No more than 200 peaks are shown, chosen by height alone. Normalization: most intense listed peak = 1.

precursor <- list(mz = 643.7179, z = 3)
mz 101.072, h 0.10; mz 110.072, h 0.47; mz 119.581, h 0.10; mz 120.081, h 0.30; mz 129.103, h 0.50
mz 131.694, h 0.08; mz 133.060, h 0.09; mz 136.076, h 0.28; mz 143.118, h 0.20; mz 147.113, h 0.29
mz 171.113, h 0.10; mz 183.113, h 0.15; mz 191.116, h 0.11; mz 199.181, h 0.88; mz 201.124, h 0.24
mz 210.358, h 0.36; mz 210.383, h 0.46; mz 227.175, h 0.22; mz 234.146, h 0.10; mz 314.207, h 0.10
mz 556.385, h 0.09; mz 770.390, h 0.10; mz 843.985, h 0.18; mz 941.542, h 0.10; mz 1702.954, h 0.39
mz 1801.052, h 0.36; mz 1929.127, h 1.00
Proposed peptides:
* LISVSLPRVRDFRGVSK: 90%
Chemical formula: C86H149N27O23 | Precursor mass error: -0.0 ppm | Intensity explained: 51% | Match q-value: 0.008 | From protein: Large ribosomal subunit protein uL5 (rplE, P12877) | Precursor neutral mass: 1928.132 Da | Residues the ladder does not order: V4-V15
Peak identities:
m/z 120.081: F immonium
m/z 129.103: y1-H2O
m/z 147.113: y1
m/z 199.181: a2
m/z 227.175: b2
m/z 234.146: y2
m/z 314.207: b3
m/z 1702.954: y15
m/z 1929.127: precursor

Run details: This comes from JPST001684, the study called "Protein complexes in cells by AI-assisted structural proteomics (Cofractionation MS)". organism=Bacillus subtilis subsp. subtilis str. 168. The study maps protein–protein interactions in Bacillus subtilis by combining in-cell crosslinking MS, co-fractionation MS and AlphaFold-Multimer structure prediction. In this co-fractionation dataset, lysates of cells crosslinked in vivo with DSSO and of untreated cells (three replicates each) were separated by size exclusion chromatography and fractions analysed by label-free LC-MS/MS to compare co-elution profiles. Recorded for this sample: strain: 168. Protease used: trypsin. Mass spectrometer: Q Exactive.